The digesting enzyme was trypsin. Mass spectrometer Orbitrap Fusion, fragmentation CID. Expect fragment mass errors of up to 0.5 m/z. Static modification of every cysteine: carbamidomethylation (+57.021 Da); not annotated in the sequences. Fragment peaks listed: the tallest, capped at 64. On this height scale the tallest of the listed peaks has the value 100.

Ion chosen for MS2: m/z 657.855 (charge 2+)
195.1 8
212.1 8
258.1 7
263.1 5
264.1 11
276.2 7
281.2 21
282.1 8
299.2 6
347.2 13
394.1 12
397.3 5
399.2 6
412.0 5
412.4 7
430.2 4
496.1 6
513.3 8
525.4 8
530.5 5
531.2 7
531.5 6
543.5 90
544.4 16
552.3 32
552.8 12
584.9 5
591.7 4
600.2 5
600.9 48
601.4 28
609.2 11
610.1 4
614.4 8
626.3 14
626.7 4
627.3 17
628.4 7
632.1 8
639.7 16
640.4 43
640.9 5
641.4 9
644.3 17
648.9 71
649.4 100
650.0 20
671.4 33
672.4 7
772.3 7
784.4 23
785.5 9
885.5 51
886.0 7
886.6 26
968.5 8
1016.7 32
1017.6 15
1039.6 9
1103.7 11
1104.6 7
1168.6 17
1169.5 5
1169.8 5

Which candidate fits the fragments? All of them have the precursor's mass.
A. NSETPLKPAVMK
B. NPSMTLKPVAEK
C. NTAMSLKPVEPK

Pick B, NPSMTLKPVAEK.

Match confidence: almost certain, 99%
What each peak is: 195.1: b(2)-NH3 | 212.1: b(2) | 258.1: y(2)-H2O | 276.2: y(2) | 281.2: b(3)-H2O | 299.2: b(3) | 347.2: y(3) | 430.2: b(4) | 513.3: b(5)-H2O | 525.4: y(5)-H2O | 531.2: b(5) | 543.5: y(5) | 544.4: y(5) M+1 | 552.3: y(10)++ | 600.9: y(11)++ | 626.3: b(6)-H2O | 627.3: b(6)-NH3 | 628.4: b(6)-NH3 M+1 | 644.3: b(6) | 648.9: prec-H2O++ | 671.4: y(6) | 672.4: y(6) M+1 | 772.3: b(7) | 784.4: y(7) | 785.5: y(7) M+1 | 885.5: y(8) | 968.5: b(9) | 1016.7: y(9) | 1017.6: y(9) M+1 | 1039.6: b(10) | 1103.7: y(10) | 1104.6: y(10) M+1 | 1168.6: b(11) | 1169.5: b(11) M+1